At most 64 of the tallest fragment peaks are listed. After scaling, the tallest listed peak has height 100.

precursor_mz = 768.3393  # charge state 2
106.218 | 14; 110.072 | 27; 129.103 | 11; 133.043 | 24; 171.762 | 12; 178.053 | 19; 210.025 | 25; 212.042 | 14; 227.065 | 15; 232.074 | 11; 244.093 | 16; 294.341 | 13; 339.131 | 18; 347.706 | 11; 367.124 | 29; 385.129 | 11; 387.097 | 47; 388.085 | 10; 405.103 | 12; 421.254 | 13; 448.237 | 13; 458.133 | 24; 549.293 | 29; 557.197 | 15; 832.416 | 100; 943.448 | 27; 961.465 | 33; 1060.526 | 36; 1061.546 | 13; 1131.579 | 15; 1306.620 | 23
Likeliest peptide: EDC[Carbamidomethyl]AVEPWTTEAK
Estimated probability: 99%
Mods: carbamidomethylation on C3
Monoisotopic mass: 1534.6610 Da
Matched intensity: 61%
Cleavages seen: 6 of 12
Measured neutral mass: 1534.664 Da
Fragment annotation: y4 at 448.237 | y5 at 549.293 | y7 at 832.416 | y8 at 961.465 | y9 at 1060.526 | y10 at 1131.579 | b3 at 405.103 | y1-H2O at 129.103 | y8-H2O at 943.448 | b2-H2O at 227.065 | b3-H2O at 387.097 | b4-H2O at 458.133 | b5-H2O at 557.197 | int. C[Carbamidomethyl]A at 232.074 | imm(C(cam)) at 133.043

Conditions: enzyme=trypsin. Measured on Q Exactive (HCD).